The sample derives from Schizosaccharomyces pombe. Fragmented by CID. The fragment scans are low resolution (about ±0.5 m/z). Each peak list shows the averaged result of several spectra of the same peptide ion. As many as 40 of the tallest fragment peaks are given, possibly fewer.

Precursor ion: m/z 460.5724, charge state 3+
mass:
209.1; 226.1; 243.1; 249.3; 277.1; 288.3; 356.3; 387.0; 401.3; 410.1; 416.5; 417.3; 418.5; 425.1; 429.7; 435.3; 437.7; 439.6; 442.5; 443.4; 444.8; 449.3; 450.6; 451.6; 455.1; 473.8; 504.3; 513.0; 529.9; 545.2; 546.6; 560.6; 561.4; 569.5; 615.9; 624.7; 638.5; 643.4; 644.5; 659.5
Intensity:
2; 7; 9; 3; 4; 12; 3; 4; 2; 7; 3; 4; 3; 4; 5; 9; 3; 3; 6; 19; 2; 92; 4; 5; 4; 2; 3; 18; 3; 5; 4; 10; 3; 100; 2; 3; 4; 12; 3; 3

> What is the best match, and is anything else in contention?
NQLDHLNQEIR (confidence 99%)

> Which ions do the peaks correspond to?
288.3  y(2)
417.3  y(3)
545.2  y(4)
659.5  y(5)
513.0  y(8)^2
569.5  y(9)^2
243.1  b(2)
356.3  b(3)
560.6  y(9)-H2O^2

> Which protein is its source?
Sporulation-specific protein 15 (spo15, Q10411), residues 1397 to 1407.

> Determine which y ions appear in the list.
y2, y3, y4, y5, y8 and y9.

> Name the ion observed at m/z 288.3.
What appears at m/z 288.3 is y(2), namely the last 2 residues (IR), charge 1+.